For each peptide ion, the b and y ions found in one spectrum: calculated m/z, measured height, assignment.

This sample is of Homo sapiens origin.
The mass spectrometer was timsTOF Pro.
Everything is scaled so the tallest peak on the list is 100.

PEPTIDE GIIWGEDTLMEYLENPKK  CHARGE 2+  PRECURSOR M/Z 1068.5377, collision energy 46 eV
284.197	100	b3
527.298	52	b5
615.346	58	y5
656.340	28	b6
771.367	58	b7
872.415	25	b8
891.493	38	y7
1020.536	33	y8
1245.582	97	b11

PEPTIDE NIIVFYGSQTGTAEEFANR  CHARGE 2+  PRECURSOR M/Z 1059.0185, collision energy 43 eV
228.134	41	b2
341.218	68	b3
360.199	26	y3
440.287	100	b4
507.267	20	y4
587.355	30	b5
750.419	12	b6
765.353	23	y6
807.440	40	b7
836.390	26	y7
894.472	41	b8
937.437	23	y8
994.459	18	y9
1095.506	39	y10
1223.565	31	y11
1310.597	20	y12
1367.619	6	y13
1530.682	23	y14

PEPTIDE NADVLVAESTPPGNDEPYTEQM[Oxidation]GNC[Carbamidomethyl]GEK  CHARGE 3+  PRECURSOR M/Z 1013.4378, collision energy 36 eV
400.183	49	b4
513.267	43	b5
612.335	70	b6
664.272	19	y6
666.763	35	y11^2
683.372	44	b7
715.290	31	y12^2
779.811	27	y13^2
811.307	32	y7
812.415	25	b8
894.346	16	y15^2
899.447	13	b9
939.366	22	y8
971.383	52	y17^2
1000.495	21	b10
1019.909	100	y18^2
1068.408	16	y9
1070.433	29	y19^2
1097.547	19	b11
1113.949	17	y20^2
1169.456	7	y10
1178.471	54	y21^2
1213.989	25	y22^2
1263.523	45	y23^2
1320.065	23	y24^2
1609.734	4	b16

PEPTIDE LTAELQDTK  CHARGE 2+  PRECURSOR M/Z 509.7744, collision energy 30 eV
491.246	49	y4
604.330	85	y5
733.373	74	y6
804.410	68	y7
905.457	100	y8

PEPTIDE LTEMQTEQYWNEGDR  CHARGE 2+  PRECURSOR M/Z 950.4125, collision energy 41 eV
344.182	76	b3
476.210	100	y4
590.253	71	y5
704.328	76	b6
776.332	64	y6
939.396	19	y7
961.430	94	b8
1124.493	52	b9
1297.544	35	y10

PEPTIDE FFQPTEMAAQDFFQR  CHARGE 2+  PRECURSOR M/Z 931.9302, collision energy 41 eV
295.144	58	b2
423.203	72	b3
450.246	31	y3
520.255	100	b4
597.314	43	y4
712.341	47	y5
840.400	29	y6
881.386	22	b7
911.437	19	y7
952.423	34	b8
982.474	75	y8
1113.515	75	y9
1242.557	25	y10
1266.546	12	b11
1343.605	20	y11
1440.658	31	y12

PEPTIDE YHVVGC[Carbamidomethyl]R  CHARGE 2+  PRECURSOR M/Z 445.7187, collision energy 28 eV
301.130	77	b2
392.171	40	y3
491.239	30	y4
590.308	100	y5
727.367	36	y6

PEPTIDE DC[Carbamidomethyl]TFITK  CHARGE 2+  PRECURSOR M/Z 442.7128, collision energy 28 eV
248.160	100	y2
276.065	72	b2
361.245	76	y3
508.313	70	y4
609.361	68	y5
738.313	72	b6
769.391	49	y6